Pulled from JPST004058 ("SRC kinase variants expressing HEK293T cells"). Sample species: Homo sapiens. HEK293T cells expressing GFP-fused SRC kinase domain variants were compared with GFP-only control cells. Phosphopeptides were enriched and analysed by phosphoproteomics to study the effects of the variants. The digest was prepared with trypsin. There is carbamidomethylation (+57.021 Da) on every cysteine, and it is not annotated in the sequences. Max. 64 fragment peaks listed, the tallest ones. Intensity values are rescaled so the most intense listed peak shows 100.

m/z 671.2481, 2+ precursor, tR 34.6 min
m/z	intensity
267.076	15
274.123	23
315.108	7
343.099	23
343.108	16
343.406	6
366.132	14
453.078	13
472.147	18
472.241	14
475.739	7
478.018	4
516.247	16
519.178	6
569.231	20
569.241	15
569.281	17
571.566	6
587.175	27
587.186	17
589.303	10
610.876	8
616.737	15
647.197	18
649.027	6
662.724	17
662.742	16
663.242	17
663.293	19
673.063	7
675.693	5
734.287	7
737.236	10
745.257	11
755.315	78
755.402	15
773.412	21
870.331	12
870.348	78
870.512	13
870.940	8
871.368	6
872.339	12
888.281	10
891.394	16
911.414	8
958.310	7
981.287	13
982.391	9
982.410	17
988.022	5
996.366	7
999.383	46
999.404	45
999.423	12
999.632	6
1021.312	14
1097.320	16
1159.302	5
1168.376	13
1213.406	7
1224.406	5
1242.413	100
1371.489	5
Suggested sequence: VY[Phospho]EDWDCFK
Probability correct: 0.99
Modifications: phosphorylation on Y2 | Calculated mass: 1340.4785 Da | Precursor mass error: +2.4 ppm | Bond coverage: 6 of 8 | Source protein: Mini-chromosome maintenance complex-binding protein (MCMBP, Q9BTE3) | Protein positions: 243-251 | Organism: Homo sapiens | Observed mass: 1340.482 Da
Fragment assignments:
315.11 → a2
343.11 → b2
472.15 → b3
569.24 → y4
587.18 → b4
662.74 → precursor-NH3++
663.24 → precursor-NH3++ isotope
755.32 → y5
870.35 → y6
888.28 → b6
999.38 → y7
1224.41 → y8-H2O
1242.41 → y8